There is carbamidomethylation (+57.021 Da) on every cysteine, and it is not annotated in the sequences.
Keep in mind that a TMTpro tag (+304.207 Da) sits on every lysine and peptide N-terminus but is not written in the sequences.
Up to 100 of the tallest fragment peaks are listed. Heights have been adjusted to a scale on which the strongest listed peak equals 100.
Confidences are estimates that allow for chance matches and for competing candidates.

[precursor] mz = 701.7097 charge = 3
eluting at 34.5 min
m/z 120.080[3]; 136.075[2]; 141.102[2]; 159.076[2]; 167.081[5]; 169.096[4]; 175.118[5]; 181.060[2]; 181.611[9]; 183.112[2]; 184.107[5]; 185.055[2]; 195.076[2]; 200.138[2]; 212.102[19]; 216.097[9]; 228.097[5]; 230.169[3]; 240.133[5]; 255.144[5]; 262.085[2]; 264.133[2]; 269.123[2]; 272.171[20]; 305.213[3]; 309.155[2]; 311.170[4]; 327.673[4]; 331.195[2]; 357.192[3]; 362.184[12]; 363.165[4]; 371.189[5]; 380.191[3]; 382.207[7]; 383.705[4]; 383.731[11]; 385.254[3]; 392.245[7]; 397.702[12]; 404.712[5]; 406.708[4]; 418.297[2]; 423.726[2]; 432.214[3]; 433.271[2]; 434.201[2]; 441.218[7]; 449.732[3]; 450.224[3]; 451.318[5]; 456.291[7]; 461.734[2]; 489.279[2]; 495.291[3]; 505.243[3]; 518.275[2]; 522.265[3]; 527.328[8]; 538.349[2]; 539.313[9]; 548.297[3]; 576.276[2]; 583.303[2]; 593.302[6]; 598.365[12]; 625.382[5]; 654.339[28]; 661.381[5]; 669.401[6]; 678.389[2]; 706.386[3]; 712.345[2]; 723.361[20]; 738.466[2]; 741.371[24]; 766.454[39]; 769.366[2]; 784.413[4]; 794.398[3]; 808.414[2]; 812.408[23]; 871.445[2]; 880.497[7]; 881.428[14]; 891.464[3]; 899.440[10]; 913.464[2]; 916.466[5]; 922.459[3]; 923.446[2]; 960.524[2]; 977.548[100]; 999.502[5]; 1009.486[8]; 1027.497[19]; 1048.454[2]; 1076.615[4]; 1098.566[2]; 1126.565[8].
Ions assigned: 175.118 is y1 +R, 272.171 is y2 +P, 385.254 is y3 +I, 456.291 is y4 +A, 527.328 is y5 +A, 598.365 is y6 +A, 669.401 is y7 +A, 766.454 is y8 +P, 383.731 is y8(2+), 880.497 is y9 +N, 977.548 is y10 +P, 489.279 is y10(2+), 1076.615 is y11 +V, 392.245 is b1 +S, 539.313 is b2 +F, 654.339 is b3 +D, 741.371 is b4 +S, 812.408 is b5 +A, 899.440 is b6 +S, 1027.497 is b7 +Q, 1126.565 is b8 +V, 255.144 is y2-NH3, 960.524 is y10-NH3, 723.361 is b4-H2O, 794.398 is b5-H2O, 881.428 is b6-H2O, 1009.486 is b7-H2O, 784.413 is a5, 871.445 is a6, 999.502 is a7, 1098.566 is a8, 141.102 is internal PA-CO, 159.076 is internal SA, 169.096 is internal PA, 184.107 is internal PN-CO, 212.102 is internal PN, 216.097 is internal SQ, 240.133 is internal PAA, 309.155 is internal PNP, 311.170 is internal VPN, 380.191 is internal PNPA, 382.207 is internal PAAAA, 495.291 is internal PAAAAI, 522.265 is internal PNPAAA, 120.080 is immonium F, 305.213 is tag ion
Best match: SFDSASQVPNPAAAAIPR
Match probability: 0.99
Also possible: none found
Modified residues: only the fixed ones | Mass error: -0.4 ppm | Cleavages seen: 17 of 17 | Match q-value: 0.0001 | Organism: Homo sapiens | Measured neutral mass: 2102.107 Da | Stretches of unproven order: none

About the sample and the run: Sample source (organism): Homo sapiens. Urea lysis, reduction and alkylation, chloroform-methanol precipitation, LysC/trypsin digestion, TMT labelling, basic pH reversed-phase fractionation (96 concatenated to 24, 12 analysed), LC-MS/MS on Orbitrap Eclipse. Sample conditions: material: Merkel cell carcinoma cells. The digest was prepared with trypsin. Peptides were fragmented with HCD and the spectra were recorded on Orbitrap Eclipse.